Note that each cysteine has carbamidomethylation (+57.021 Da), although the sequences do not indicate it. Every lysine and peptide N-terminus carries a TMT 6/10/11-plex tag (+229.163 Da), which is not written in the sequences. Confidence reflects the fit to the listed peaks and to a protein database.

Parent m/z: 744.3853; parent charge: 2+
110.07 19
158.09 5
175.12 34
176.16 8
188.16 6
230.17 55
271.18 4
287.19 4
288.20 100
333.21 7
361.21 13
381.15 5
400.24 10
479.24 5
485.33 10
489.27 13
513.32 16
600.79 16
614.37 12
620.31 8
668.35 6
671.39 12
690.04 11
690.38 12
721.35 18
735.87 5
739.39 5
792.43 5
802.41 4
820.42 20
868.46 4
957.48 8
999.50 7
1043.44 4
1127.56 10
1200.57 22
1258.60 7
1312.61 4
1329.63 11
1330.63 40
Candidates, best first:
  MQMTVHQDIR, 0.99
Elemental formula: C59[13C]4H107N18[15N]O18S2
Mass error: -1.8 ppm
Matched intensity: 70%
Bonds covered: 8 of 9
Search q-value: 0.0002
From protein: Uncharacterized protein (NEMVEDRAFT_v1g246962, A7SRM2)
Location: 73-82
Stretches of unproven order: Q7-D8
Marked peaks:
110.07 → imm(H)
158.09 → y1-NH3
175.12 → y1
230.17 → intact tag
271.18 → y2-NH3
288.20 → y2
333.21 → a1
361.21 → b1
381.15 → int(HQD)
479.24 → b6(2+)
489.27 → b2
600.79 → b8(2+)
620.31 → b3
668.35 → y5
721.35 → b4
735.87 → p-NH3(2+)
792.43 → a5
802.41 → b5-H2O
820.42 → b5
868.46 → y7
957.48 → b6
999.50 → y8
1127.56 → y9
1200.57 → b8

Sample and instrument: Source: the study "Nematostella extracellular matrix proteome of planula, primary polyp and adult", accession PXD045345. The origin of the sample is Nematostella vectensis. Sample details: material: decellularized mesoglea (extracellular matrix). The peptides result from digestion with trypsin. The mass spectrometer used for acquisition was Q Exactive.